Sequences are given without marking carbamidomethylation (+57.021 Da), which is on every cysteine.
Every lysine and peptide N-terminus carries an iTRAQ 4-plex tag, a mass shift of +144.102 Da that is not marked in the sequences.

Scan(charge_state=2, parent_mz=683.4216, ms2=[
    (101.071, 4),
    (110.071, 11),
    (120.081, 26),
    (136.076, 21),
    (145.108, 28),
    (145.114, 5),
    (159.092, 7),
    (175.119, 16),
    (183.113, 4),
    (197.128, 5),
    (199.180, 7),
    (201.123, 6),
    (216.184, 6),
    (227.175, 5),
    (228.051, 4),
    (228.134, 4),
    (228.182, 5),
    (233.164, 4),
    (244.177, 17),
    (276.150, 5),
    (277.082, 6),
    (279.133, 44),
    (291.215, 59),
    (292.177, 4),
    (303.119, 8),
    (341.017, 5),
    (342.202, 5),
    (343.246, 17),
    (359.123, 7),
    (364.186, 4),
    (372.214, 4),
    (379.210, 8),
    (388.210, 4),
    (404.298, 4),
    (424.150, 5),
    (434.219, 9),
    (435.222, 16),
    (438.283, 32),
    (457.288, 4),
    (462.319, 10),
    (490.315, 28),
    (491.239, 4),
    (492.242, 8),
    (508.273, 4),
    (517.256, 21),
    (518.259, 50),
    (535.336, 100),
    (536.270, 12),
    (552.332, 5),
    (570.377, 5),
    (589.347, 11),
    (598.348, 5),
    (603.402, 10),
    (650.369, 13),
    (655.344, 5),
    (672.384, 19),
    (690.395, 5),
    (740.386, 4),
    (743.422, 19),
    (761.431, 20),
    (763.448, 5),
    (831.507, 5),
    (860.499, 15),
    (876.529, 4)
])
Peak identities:
120.081 → immonium F
145.108 → tag ion
199.180 → internal LI-CO
216.184 → a1
227.175 → internal LI
244.177 → b1
291.215 → y1
342.202 → internal LID
343.246 → b2
438.283 → y2
462.319 → a3
490.315 → b3
535.336 → y3
603.402 → b4
650.369 → y4
763.448 → y5
831.507 → b6
876.529 → y6
Call: VVFLIDPFK - 99%
Modified residues: only the fixed ones | Elemental formula: C63[13C]6H108N12[15N]2O14 | Theoretical neutral mass: 1364.8311 Da | Error: -1.8 ppm | Matched intensity: 46% | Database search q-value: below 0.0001 | Taxon: Mus musculus | Observed mass: 1364.829 Da | Order not fixed by the main ion series: none

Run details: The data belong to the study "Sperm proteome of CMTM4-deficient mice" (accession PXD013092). The sample was taken from Mus musculus. Sample conditions: material: sperm; itraq mix: Cmtm4 knockout and wild type. Proteins were proteolysed with trypsin. The spectra were recorded on Q Exactive.